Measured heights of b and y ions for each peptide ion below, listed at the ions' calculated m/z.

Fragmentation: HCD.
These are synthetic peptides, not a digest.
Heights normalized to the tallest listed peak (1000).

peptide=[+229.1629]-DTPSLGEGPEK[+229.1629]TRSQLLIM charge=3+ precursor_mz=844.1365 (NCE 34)
150.058	118 y1
263.142	177 y2
345.197	1000 b1
446.245	647 b2
630.330	294 b4
659.908	235 y9²⁺
704.401	118 y6
743.414	235 b5
772.955	118 y11²⁺
785.430	353 b11²⁺
800.435	588 b6
801.466	706 y12²⁺
835.954	59 b12²⁺
894.498	118 y14²⁺
929.478	353 b7
961.550	59 y8
986.499	177 b8
1021.550	118 b15²⁺
1043.082	294 y17²⁺
1078.092	118 b16²⁺
1093.606	177 y18²⁺
1134.634	118 b17²⁺

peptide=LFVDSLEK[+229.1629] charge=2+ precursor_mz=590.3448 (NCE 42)
261.160	660 b2
360.228	10 b3
376.276	1000 y1
475.255	10 b4
505.318	820 y2
618.402	240 y3
705.434	430 y4
820.461	390 y5
919.530	160 y6

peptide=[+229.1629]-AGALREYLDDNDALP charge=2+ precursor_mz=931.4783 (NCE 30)
116.071	120 y1
229.155	60 y2
301.207	20 b1
542.350	10 b4
552.324	20 b8²⁺
609.838	200 b9²⁺
667.351	250 b10²⁺
724.373	40 b11²⁺
781.378	30 y14²⁺
781.886	960 b12²⁺
817.405	1000 b13²⁺
873.947	640 b14²⁺
1218.668	10 b9
1333.695	20 b10
1562.765	30 b12
1633.802	30 b13

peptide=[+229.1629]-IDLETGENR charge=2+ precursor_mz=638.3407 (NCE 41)
175.119	600 y1
289.162	480 y2
343.254	280 b1
418.204	20 y3
458.281	1000 b2
475.226	110 y4
571.365	390 b3
576.274	400 y5
700.408	540 b4
705.316	110 y6
801.456	120 b5
818.400	900 y7
858.477	250 b6
933.427	300 y8
987.520	190 b7

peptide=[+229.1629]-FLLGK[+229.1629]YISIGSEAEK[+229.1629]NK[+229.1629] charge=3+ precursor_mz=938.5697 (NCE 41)
376.276	690 y1
377.239	930 b1
490.323	1000 b2
509.347	130 b5²⁺
590.878	360 b6²⁺
603.407	380 b3
647.420	230 b7²⁺
660.428	210 b4
690.936	210 b8²⁺
775.989	70 b10²⁺
819.505	150 b11²⁺
847.577	220 y3
976.619	110 y4
1017.686	140 b5
1047.656	130 y5
1106.151	80 y14²⁺
1162.693	90 y15²⁺
1180.749	160 b6
1320.752	180 y8
1520.868	90 y10

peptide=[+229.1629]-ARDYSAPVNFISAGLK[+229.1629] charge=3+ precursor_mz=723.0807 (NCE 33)
286.671	90 b3²⁺
376.276	280 y1
411.719	20 b5²⁺
447.238	90 b6²⁺
489.360	100 y2
495.764	180 b7²⁺
545.298	200 b8²⁺
546.381	440 y3
572.335	40 b3
602.320	1000 b9²⁺
617.418	290 y4
637.887	10 y10²⁺
675.854	810 b10²⁺
704.450	950 y5
732.396	270 b11²⁺
775.912	160 b12²⁺
811.430	50 b13²⁺
817.534	190 y6
822.431	10 b5
839.941	40 b14²⁺
893.468	90 b6
896.483	10 b15²⁺
964.603	40 y7
1078.646	40 y8
1089.589	50 b8
1203.632	60 b9
1350.700	30 b10